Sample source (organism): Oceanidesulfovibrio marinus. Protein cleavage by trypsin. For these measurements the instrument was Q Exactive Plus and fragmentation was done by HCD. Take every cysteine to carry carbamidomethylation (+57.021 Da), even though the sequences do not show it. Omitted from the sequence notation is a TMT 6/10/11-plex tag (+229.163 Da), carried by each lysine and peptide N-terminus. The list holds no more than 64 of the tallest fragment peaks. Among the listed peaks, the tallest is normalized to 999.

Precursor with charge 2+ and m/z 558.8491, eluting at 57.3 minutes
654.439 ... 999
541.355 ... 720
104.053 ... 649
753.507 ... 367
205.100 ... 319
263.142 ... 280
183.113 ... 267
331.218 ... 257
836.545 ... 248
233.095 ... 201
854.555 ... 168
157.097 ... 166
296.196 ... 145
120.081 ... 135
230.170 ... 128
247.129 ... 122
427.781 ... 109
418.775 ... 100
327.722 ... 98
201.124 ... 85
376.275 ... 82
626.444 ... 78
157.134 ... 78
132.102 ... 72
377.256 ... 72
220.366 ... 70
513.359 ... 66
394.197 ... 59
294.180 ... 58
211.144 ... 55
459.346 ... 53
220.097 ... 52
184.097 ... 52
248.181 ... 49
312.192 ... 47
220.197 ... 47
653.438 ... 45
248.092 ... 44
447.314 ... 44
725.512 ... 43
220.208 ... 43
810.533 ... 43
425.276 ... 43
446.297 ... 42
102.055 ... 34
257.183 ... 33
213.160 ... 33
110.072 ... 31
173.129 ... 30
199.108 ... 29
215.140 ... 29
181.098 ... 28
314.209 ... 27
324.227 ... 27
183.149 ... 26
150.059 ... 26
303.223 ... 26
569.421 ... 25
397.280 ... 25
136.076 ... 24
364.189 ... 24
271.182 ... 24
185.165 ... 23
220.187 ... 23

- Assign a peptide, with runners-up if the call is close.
  TPIIVTML
Probability correct: 99%
Alternatives: none

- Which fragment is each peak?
  104.053 imm(M), 132.102 y1, 173.129 int VT-CO, 183.113 int VT-H2O, 183.149 int PI-CO, 185.165 int IV-CO, 201.124 int VT, 205.100 int TM-CO, 211.144 int PI, 213.160 int IV, 230.170 cleaved tag, 233.095 int TM, 263.142 y2, 296.196 int IVT-H2O, 303.223 a1, 314.209 int IVT, 324.227 int PII, 331.218 b1, 364.189 y3, 513.359 a3, 541.355 b3, 626.444 a4, 654.439 b4, 725.512 a5, 753.507 b5, 836.545 b6-H2O, 854.555 b6

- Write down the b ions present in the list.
  b1, b3, b4, b5 and b6.

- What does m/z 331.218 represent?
  The signal at m/z 331.218 corresponds to b1, namely the first residue (T), charge 1+.

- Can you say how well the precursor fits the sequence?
  The m/z should be 558.8486 in theory, so the error is +0.8 ppm.

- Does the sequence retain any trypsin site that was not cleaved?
  Zero.